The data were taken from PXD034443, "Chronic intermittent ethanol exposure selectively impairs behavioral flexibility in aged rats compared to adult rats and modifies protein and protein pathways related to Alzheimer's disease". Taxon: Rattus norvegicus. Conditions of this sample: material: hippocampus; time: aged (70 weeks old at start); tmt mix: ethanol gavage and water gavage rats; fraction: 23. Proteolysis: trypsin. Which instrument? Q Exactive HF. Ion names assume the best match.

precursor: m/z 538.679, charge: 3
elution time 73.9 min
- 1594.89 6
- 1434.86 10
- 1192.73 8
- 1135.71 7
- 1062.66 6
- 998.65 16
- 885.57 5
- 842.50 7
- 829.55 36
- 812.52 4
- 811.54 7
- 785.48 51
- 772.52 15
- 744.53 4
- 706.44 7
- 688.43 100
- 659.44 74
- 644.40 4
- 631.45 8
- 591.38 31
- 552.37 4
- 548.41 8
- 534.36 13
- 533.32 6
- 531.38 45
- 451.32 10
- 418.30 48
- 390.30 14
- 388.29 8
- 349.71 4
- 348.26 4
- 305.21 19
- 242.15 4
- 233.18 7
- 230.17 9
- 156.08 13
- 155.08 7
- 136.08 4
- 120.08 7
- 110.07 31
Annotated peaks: no assignments
ID: not identified
Precursor neutral mass: 1613.015 Da